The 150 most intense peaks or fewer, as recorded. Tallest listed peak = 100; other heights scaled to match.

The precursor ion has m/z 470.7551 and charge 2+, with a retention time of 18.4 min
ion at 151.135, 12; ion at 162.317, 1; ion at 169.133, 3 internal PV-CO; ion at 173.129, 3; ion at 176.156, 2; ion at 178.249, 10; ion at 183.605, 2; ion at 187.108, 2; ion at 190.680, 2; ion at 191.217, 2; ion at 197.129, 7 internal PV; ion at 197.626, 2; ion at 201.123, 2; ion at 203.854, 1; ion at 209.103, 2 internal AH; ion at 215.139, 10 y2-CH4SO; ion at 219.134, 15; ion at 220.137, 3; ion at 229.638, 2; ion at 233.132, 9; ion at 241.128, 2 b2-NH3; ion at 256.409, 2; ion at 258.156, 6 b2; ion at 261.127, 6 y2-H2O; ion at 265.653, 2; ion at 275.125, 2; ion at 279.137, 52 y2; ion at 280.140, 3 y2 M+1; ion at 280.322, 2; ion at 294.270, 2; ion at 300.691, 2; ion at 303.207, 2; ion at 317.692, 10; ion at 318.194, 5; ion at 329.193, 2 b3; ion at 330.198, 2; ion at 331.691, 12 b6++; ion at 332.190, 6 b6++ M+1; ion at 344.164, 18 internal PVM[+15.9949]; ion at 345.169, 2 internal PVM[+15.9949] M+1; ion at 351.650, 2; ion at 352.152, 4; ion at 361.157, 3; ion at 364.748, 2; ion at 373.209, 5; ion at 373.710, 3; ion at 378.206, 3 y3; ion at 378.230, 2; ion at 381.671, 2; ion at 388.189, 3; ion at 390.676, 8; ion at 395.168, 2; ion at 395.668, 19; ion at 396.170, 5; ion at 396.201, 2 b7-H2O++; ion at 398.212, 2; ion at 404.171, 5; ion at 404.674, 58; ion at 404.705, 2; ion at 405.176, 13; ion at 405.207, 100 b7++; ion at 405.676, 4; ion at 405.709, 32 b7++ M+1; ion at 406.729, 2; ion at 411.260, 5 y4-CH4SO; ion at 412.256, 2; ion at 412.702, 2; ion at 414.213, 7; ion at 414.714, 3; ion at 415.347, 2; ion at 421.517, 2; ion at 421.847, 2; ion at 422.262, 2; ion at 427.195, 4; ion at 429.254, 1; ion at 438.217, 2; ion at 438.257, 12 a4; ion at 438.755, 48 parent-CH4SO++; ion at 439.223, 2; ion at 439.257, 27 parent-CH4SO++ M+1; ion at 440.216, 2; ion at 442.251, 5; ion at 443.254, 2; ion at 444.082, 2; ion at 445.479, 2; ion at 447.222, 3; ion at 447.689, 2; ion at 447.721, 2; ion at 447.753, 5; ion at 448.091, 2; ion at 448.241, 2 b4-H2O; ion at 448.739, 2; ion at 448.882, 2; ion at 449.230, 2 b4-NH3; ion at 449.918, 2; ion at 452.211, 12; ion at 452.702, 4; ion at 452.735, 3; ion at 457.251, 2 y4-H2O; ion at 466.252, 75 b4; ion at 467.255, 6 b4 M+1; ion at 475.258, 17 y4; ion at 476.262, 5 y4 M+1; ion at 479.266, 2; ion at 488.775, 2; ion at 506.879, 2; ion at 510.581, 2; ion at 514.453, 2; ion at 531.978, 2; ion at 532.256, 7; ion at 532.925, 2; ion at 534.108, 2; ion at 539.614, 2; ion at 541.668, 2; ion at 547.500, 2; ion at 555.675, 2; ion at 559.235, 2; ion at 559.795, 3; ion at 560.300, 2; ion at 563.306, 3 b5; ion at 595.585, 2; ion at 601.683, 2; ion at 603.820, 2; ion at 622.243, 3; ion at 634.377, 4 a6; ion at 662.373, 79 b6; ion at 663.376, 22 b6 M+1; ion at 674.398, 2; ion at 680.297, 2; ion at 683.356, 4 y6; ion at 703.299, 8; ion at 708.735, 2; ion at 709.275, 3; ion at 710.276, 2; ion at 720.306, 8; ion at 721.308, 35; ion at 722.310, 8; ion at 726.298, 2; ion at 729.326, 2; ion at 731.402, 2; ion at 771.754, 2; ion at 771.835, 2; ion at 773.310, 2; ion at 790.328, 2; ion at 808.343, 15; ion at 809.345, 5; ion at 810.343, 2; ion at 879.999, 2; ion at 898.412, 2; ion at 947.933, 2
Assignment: TRAHPVM[+15.9949]L
Confidence: 99%
Modifications: oxidation on M7 | Theoretical neutral mass: 939.4960 Da | Explained intensity: 55% | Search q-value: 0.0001 | Protein: General transcription factor IIH subunit 4 (GTF2H4, Q92759) | Location: 370-377

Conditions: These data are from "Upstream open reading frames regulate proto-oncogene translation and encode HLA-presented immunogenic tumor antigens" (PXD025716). Biological source: Homo sapiens. Sample details: material: CD34-enriched hematopoietic progenitor cells from mobilized blood; clinical group: benign (no hematological malignancy); extract: HLA class I peptides (W6/32 immunoaffinity); method: nano-LC-MS/MS, Orbitrap Fusion Lumos, CID, positive. Note that the peptides were measured with no protease digestion. MS/MS fragmentation: CID.